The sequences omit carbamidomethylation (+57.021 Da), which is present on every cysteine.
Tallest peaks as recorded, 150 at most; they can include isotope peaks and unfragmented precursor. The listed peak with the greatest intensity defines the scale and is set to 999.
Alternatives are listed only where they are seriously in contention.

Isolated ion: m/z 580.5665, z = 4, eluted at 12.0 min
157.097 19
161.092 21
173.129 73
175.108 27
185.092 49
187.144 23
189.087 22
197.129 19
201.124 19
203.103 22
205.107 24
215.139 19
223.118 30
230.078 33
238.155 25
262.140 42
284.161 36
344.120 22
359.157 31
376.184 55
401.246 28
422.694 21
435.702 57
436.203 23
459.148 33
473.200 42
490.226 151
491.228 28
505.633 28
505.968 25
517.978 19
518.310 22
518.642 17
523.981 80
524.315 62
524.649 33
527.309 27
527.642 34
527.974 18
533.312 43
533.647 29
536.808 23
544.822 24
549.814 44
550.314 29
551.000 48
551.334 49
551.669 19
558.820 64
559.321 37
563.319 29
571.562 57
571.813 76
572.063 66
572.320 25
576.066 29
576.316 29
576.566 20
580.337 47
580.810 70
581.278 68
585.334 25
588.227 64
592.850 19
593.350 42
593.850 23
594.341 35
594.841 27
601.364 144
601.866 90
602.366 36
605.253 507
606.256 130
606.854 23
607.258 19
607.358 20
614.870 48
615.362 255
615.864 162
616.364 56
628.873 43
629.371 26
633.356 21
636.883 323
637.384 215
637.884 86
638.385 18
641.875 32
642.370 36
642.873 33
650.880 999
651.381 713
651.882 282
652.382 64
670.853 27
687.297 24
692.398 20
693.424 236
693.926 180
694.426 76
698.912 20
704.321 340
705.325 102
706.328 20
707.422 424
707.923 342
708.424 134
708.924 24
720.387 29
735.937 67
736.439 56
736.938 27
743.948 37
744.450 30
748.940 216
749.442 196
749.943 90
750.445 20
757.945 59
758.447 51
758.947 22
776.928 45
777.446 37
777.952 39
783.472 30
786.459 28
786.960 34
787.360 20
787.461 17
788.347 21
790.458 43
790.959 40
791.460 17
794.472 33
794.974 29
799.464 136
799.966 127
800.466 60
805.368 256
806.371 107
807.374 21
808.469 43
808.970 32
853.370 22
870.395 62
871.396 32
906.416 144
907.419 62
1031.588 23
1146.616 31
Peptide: LVRRKTCTTLALTTVDNNDK
ID confidence: near certain
Runners-up: -
Elemental formula: C96H171N31O33S | Theoretical neutral mass: 2318.2376 Da | Share of listed intensity explained: 66% | Precursor neutral mass: 2318.237 Da
Peak identities:
650.880  b_11++
651.381  b_11++ isotope
605.253  y_5
707.422  b_12++
707.923  b_12++ isotope
704.321  y_6
651.882  b_11++ 2nd isotope
805.368  y_7
615.362  b_10++
748.940  b_13-H2O++
749.442  b_13-H2O++ isotope
615.864  b_10++ isotope
490.226  y_4
906.416  y_8
799.464  b_14-H2O++
708.424  b_12++ 2nd isotope
606.256  y_5 isotope
799.966  b_14-H2O++ isotope
806.371  y_7 isotope
705.325  y_6 isotope
749.943  b_13-H2O++ 2nd isotope
173.129  internal-TV-CO
558.820  b_9++
588.227  y_5-NH3
652.382  b_11++ 3rd isotope
907.419  y_8 isotope
800.466  b_14-H2O++ 2nd isotope
757.945  b_13++
616.364  b_10++ 2nd isotope
376.184  y_3
758.447  b_13++ isotope
185.092  internal-TT-H2O
549.814  b_9-H2O++
808.469  b_14++
473.200  y_4-NH3
262.140  y_2
559.321  b_9++ isotope
642.370  b_11-NH3++
230.078  internal-DN
459.148  internal-DNND
642.873  b_11-NH3++ isotope
641.875  b_11-H2O++
808.970  b_14++ isotope
359.157  y_3-NH3
550.314  b_9-H2O++ isotope
576.066  p-H2O++++
576.316  p-NH3++++
491.228  internal-KTCT
505.633  b_13+++
175.108  internal-TT-CO
505.968  b_13+++ isotope
708.924  b_12++ 3rd isotope
687.297  y_6-NH3
187.144  internal-TL-CO
606.854  b_10-NH3++
758.947  b_13++ 2nd isotope
344.120  internal-DNN
203.103  internal-TT
807.374  y_7 2nd isotope
788.347  y_7-NH3
706.328  y_6 2nd isotope
750.445  b_13-H2O++ 3rd isotope
607.358  b_10-NH3++ isotope
787.360  y_7-H2O
576.566  p-NH3++++ isotope
698.912  b_12-NH3++
607.258  y_5 2nd isotope
201.124  internal-TV
197.129  internal-TL-H2O
215.139  internal-TL

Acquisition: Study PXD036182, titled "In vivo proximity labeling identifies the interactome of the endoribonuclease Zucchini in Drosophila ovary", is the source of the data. The sample was sourced from Drosophila melanogaster. Sample conditions: material: ovary; genotype: transgenic Zucchini-TurboID; treatment: bait: Zucchini-TurboID; extract: streptavidin-enriched biotinylated peptides. Digestion protease: trypsin. The mass spectrometer used was Orbitrap Eclipse, with HCD as the fragmentation method.